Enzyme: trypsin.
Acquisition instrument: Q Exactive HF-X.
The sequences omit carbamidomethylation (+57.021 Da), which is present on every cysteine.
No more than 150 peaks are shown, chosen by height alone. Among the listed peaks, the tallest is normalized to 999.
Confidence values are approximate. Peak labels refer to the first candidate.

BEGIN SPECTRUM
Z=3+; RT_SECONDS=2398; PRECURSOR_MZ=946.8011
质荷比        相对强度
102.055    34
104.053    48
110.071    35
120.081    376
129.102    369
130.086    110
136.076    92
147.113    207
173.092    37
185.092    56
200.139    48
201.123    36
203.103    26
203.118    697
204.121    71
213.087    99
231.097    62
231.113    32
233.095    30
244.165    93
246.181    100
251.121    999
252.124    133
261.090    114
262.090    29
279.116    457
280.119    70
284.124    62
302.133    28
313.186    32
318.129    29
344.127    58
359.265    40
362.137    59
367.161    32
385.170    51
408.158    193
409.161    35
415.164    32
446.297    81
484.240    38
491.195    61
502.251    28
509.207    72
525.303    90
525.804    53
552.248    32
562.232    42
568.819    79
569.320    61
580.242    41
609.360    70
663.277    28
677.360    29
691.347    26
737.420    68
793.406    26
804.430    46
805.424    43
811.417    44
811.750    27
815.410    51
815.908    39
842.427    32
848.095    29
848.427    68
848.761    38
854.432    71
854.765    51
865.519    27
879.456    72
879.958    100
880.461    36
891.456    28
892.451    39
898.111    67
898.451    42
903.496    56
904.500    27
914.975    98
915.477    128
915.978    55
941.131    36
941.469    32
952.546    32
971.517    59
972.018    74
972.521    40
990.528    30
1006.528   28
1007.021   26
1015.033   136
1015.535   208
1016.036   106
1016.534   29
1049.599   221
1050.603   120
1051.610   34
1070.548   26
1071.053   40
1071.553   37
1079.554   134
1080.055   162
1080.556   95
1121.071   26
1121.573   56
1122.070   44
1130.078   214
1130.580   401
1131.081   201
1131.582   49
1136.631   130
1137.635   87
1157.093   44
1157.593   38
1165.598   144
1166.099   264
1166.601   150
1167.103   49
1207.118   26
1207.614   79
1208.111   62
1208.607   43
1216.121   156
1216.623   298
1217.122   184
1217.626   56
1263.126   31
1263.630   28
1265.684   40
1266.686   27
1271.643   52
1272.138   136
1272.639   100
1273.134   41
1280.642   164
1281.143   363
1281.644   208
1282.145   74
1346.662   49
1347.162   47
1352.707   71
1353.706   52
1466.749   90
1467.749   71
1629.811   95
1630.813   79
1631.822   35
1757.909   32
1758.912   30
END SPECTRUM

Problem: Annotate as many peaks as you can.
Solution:
m/z 147.113: y(1) +K
m/z 246.181: y(2) +V
m/z 359.265: y(3) +L
m/z 446.297: y(4) +S
m/z 609.360: y(5) +Y
m/z 737.420: y(6) +Q
m/z 865.519: y(7) +K
m/z 952.546: y(8) +S
m/z 1049.599: y(9) +P
m/z 525.303: y(9)++
m/z 1136.631: y(10) +S
m/z 568.819: y(10)++
m/z 1265.684: y(11) +E
m/z 1352.707: y(12) +S
m/z 1466.749: y(13) +N
m/z 1629.811: y(14) +Y
m/z 815.410: y(14)++
m/z 1757.909: y(15) +K
m/z 879.456: y(15)++
m/z 914.975: y(16)++ +A
m/z 971.517: y(17)++ +L
m/z 1015.033: y(18)++ +S
m/z 1079.554: y(19)++ +E
m/z 1130.078: y(20)++ +T
m/z 1165.598: y(21)++ +A
m/z 1216.121: y(22)++ +T
m/z 1280.642: y(23)++ +E
m/z 279.116: b(2) +FM
m/z 408.158: b(3) +E
m/z 509.207: b(4) +T
m/z 580.242: b(5) +A
m/z 129.102: y(1)-H2O
m/z 130.086: y(1)-NH3
m/z 1006.528: y(18)-NH3++
m/z 1070.548: y(19)-H2O++
m/z 1121.071: y(20)-H2O++
m/z 1121.573: y(20)-NH3++
m/z 1157.093: y(21)-NH3++
m/z 1207.118: y(22)-H2O++
m/z 1207.614: y(22)-NH3++
m/z 1271.643: y(23)-H2O++
m/z 1272.138: y(23)-NH3++
m/z 491.195: b(4)-H2O
m/z 562.232: b(5)-H2O
m/z 663.277: b(6)-H2O
m/z 251.121: a(2)
m/z 552.248: a(5)
m/z 941.131: precursor-NH3+++
m/z 173.092: int TA
m/z 185.092: int SP
m/z 200.139: int AK
m/z 201.123: int SL
m/z 203.103: int ET-CO
m/z 213.087: int ET-H2O
m/z 231.097: int ET
m/z 233.095: int ME-CO
m/z 261.090: int ME
m/z 284.124: int ETA-H2O
m/z 302.133: int ETA
m/z 313.186: int PSK
m/z 318.129: int TES
m/z 344.127: int MET-H2O
m/z 362.137: int MET
m/z 102.055: Imm-E
m/z 104.053: Imm-M
m/z 120.081: Imm-F
m/z 136.076: Imm-Y
m/z 252.124: a(2) M+1
m/z 280.119: b(2) M+1
m/z 409.161: b(3) M+1
m/z 525.804: y(9)++ M+1
m/z 569.320: y(10)++ M+1
m/z 815.908: y(14)++ M+1
m/z 879.958: y(15)++ M+1
m/z 880.461: y(15)++ M+2
m/z 915.477: y(16)++ M+1
m/z 915.978: y(16)++ M+2
m/z 941.469: precursor-NH3+++ M+1
m/z 972.018: y(17)++ M+1
m/z 972.521: y(17)++ M+2
m/z 1007.021: y(18)-NH3++ M+1
m/z 1015.535: y(18)++ M+1
m/z 1016.036: y(18)++ M+2
m/z 1016.534: y(18)++ M+3
m/z 1050.603: y(9) M+1
m/z 1051.610: y(9) M+2
m/z 1071.053: y(19)-H2O++ M+1
m/z 1071.553: y(19)-H2O++ M+2
m/z 1080.055: y(19)++ M+1
m/z 1080.556: y(19)++ M+2
m/z 1122.070: y(20)-NH3++ M+1
m/z 1130.580: y(20)++ M+1
m/z 1131.081: y(20)++ M+2
m/z 1131.582: y(20)++ M+3
m/z 1137.635: y(10) M+1
m/z 1157.593: y(21)-NH3++ M+1
m/z 1166.099: y(21)++ M+1
m/z 1166.601: y(21)++ M+2
m/z 1167.103: y(21)++ M+3
m/z 1208.111: y(22)-NH3++ M+1
m/z 1208.607: y(22)-NH3++ M+2
m/z 1216.623: y(22)++ M+1
m/z 1217.122: y(22)++ M+2
m/z 1217.626: y(22)++ M+3
m/z 1266.686: y(11) M+1
m/z 1272.639: y(23)-NH3++ M+1
m/z 1273.134: y(23)-NH3++ M+2
m/z 1281.143: y(23)++ M+1
m/z 1281.644: y(23)++ M+2
m/z 1282.145: y(23)++ M+3
m/z 1353.706: y(12) M+1
m/z 1467.749: y(13) M+1
m/z 1630.813: y(14) M+1
m/z 1631.822: y(14) M+2
m/z 1758.912: y(15) M+1

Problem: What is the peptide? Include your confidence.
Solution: FMETATESLAKYNSESPSKQYSLVK
Probability correct: 0.99
Runners-up: none

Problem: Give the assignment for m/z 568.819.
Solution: m/z 568.819, ion y(10)++, the last 10 residues (SPSKQYSLVK), charge 2+.

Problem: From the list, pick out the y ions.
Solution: y1, y2, y3, y4, y5, y6, y7, y8, y9, y10, y11, y12, y13, y14, y15, y16, y17, y18, y19, y20, y21, y22 and y23.